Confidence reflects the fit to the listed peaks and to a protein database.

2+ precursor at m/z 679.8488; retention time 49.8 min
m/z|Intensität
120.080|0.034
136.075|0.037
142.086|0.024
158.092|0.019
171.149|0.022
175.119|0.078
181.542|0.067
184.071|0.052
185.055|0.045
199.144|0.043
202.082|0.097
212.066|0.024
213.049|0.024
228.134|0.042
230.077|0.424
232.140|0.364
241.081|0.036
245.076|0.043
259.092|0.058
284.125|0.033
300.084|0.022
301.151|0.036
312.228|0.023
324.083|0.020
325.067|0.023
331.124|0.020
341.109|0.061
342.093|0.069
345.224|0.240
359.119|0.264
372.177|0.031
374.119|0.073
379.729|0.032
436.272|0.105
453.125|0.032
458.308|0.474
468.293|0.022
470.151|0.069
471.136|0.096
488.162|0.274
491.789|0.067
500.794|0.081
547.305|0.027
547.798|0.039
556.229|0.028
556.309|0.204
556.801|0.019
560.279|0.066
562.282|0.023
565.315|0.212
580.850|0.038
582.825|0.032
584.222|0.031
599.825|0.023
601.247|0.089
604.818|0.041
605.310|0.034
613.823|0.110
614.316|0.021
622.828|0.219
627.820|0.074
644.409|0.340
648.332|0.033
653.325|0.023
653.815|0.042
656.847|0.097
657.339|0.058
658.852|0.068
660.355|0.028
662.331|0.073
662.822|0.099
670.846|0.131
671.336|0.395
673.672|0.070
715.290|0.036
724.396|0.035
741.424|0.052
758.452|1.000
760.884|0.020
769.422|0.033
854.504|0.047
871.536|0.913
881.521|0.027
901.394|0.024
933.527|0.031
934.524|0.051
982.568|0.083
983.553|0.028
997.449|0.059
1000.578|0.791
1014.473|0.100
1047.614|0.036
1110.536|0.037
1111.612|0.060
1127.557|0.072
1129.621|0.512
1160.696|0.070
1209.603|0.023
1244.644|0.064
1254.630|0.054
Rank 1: NDEELNK(+58.01)LLGR
Match confidence: likely, 75%
Runners-up: none
Assignments:
175.119 → y1
232.140 → y2
345.224 → y3
458.308 → y4
644.409 → y5
758.452 → y6
379.729 → y6(2+)
871.536 → y7
436.272 → y7(2+)
1000.578 → y8
500.794 → y8(2+)
1129.621 → y9
565.315 → y9(2+)
1244.644 → y10
622.828 → y10(2+)
230.077 → b2
359.119 → b3
488.162 → b4
601.247 → b5
715.290 → b6
901.394 → b7
1014.473 → b8
1127.557 → b9
158.092 → y1-NH3
741.424 → y6-NH3
854.504 → y7-NH3
982.568 → y8-H2O
983.553 → y8-NH3
491.789 → y8-H2O(2+)
1111.612 → y9-H2O
556.309 → y9-H2O(2+)
556.801 → y9-NH3(2+)
613.823 → y10-H2O(2+)
614.316 → y10-NH3(2+)
212.066 → b2-H2O
213.049 → b2-NH3
341.109 → b3-H2O
342.093 → b3-NH3
470.151 → b4-H2O
471.136 → b4-NH3
584.222 → b5-NH3
997.449 → b8-NH3
1110.536 → b9-NH3
202.082 → a2
331.124 → a3
670.846 → parent-H2O(2+)
671.336 → parent-NH3(2+)
228.134 → internal-LN
241.081 → internal-EE-H2O
245.076 → internal-DE
259.092 → internal-EE
301.151 → internal-NK(+58.01)
372.177 → internal-EEL
374.119 → internal-DEE

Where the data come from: The sample originates from Homo sapiens. Protease: trypsin. These are HCD spectra acquired on Orbitrap Fusion Lumos.